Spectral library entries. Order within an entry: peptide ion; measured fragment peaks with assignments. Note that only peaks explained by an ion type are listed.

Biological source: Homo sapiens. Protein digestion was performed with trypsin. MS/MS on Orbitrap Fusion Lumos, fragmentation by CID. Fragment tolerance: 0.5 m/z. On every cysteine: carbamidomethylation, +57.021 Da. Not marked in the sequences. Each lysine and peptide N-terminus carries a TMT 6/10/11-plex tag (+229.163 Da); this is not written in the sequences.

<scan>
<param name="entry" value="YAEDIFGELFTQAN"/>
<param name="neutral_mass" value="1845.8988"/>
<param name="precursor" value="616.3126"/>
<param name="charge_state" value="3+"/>
<mz_values>858.10 708.04 580.32 634.47 758.52 821.40 484.86 577.71 433.25 513.40 581.33 879.39 693.33 1154.54 749.55 968.48 332.21 562.27 204.09 694.32 880.38 1155.57 1026.45 969.43 434.16</mz_values>
<intensity_values>100.0 56.0 53.9 51.8 45.7 34.6 28.2 22.7 19.7 19.5 12.8 11.1 11.0 10.8 10.4 9.9 7.2 6.3 5.2 5.0 4.7 4.1 4.0 3.9 3.5</intensity_values>
<ion>"b13²⁺" "b10²⁺" "y5" "b9²⁺" "b11²⁺" "b5" "b6²⁺" "b8²⁺" "y4" "b7²⁺" "y5 13C" "y8" "y6" "b8" "b11-H2O²⁺" "b6" "y3" "y5-H2O" "y2" "y6 13C" "y8 13C" "b8 13C" "y9" "b6 13C" "y4 13C"</ion>
</scan>
Estimated confidence: very high, 99%